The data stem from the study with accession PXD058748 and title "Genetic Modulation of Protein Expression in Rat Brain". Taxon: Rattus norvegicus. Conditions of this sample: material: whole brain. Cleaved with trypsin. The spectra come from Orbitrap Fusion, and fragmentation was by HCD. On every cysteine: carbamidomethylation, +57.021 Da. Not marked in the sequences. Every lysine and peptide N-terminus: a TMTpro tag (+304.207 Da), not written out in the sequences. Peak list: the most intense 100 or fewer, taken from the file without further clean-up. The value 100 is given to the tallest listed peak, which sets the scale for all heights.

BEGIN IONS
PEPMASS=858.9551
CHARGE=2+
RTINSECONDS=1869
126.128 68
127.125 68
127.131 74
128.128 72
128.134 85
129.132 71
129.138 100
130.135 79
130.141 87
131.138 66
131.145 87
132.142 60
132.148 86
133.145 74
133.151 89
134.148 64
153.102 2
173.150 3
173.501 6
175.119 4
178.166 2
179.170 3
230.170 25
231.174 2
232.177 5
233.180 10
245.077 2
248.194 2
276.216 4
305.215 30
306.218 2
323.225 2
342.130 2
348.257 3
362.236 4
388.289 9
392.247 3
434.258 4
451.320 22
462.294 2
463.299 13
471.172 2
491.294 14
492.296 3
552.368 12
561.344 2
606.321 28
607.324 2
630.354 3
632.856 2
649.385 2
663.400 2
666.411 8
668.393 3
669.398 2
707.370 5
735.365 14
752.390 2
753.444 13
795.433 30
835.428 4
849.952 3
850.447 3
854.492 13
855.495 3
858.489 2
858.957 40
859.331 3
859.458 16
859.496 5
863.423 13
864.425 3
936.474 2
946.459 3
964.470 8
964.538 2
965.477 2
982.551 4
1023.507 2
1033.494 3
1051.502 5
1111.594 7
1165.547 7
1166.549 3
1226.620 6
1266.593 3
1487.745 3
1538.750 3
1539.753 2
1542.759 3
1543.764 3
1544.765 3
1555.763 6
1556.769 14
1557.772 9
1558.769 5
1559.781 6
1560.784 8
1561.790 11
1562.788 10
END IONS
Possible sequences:
1. WDEQTSNTK (0.99)
Mods: only the fixed ones
Chemical formula: C62[13C]14H119N15[15N]4O25
Bonds covered: 8 of 8
Residues the ladder does not order: none
Interpreted peaks: 129.14 is tag reporter, 133.15 is tag reporter, 131.15 is tag reporter, 130.14 is tag reporter, 132.15 is tag reporter, 128.13 is tag reporter, 130.14 is tag reporter, 133.15 is tag reporter, 127.13 is tag reporter, 128.13 is tag reporter, 129.13 is tag reporter, 127.13 is tag reporter, 126.13 is tag reporter, 131.14 is tag reporter, 134.15 is tag reporter, 132.14 is tag reporter, 858.96 is parent^2+, 305.22 is intact tag, 606.32 is b2, 451.32 is y1, 859.46 is parent^2+ isotope, 491.29 is b1, 735.37 is b3, 753.44 is y4, 863.42 is b4, 463.30 is a1, 854.49 is y5, 552.37 is y2, 964.47 is b5, 666.41 is y3, 1111.59 is y7, 1165.55 is b7, 1226.62 is y8, 707.37 is a3, 1051.50 is b6, 835.43 is a4, 982.55 is y6, 946.46 is b5-18, 849.95 is parent-18^2+, 850.45 is parent-18^2+ isotope, 1033.49 is b6-18, 1266.59 is b8, 864.43 is b4 isotope, 1166.55 is b7 isotope, 855.50 is y5 isotope, 492.30 is b1 isotope, 965.48 is b5 isotope, 607.32 is b2 isotope, 649.39 is y3-17, 1023.51 is a6, 245.08 is int(DE), 964.54 is y6-18, 306.22 is intact tag isotope, 936.47 is a5